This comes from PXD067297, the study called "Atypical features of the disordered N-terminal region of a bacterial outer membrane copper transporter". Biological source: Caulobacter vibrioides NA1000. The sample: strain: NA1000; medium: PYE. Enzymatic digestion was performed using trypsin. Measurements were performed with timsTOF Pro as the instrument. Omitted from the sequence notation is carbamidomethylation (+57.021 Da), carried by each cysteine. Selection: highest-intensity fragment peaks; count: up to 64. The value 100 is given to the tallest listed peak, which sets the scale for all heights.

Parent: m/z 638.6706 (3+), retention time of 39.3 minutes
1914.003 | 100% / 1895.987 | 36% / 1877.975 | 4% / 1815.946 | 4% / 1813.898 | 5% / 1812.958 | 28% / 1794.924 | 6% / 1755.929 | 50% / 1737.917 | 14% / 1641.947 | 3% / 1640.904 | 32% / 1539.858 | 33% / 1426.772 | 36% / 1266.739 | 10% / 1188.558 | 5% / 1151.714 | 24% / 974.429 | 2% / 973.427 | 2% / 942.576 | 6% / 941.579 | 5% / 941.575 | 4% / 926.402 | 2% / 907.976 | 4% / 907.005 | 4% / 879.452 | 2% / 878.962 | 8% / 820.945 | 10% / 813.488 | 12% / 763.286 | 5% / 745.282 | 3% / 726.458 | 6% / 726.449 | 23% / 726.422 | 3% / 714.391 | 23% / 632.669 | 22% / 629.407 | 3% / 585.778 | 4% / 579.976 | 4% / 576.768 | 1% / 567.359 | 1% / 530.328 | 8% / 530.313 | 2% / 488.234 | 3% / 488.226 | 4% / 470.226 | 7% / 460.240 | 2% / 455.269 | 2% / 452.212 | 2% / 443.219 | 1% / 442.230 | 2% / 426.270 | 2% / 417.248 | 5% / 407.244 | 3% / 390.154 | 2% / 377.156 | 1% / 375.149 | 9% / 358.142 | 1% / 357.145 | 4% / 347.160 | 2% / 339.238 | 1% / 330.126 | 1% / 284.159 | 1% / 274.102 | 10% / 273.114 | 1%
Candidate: TGDTLCDPLKSPVILER
Match confidence: secure, 99%
PTMs: only the fixed ones | Calculated monoisotopic mass: 1912.9928 Da | Error: -1.5 ppm | Bonds covered: 12 of 16 | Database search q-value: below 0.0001 | Source protein: Elongation factor G (fusA, B8H414) | Location: 385-401 | Organism: Caulobacter vibrioides | Measured neutral mass: 1912.990 Da | Order not fixed by the main ion series: P8-L9, P12-V13, L15-R17
Peaks accounted for:
- b3, 274.102
- internal-SPV, 284.159
- internal-PLK, 339.238
- b4-H2O, 357.145
- b4, 375.149
- y7²⁺, 407.244
- y3, 417.248
- internal-PLKS, 426.270
- a5, 460.240
- b5-H2O, 470.226
- b5, 488.234
- y4, 530.328
- y10-H2O²⁺, 567.359
- b11-H2O²⁺, 585.778
- parent-H2O³⁺, 632.669
- y6, 726.449
- b7-H2O, 745.282
- b7, 763.286
- y7, 813.488
- y14²⁺, 820.945
- y8, 941.579
- y8 iso1, 942.576
- b9, 973.427
- b9 iso1, 974.429
- y10, 1151.714
- b11, 1188.558
- y11, 1266.739
- y12, 1426.772
- y13, 1539.858
- y14, 1640.904
- y15-H2O, 1737.917
- y15, 1755.929
- y16-H2O, 1794.924
- y16, 1812.958
- parent, 1914.003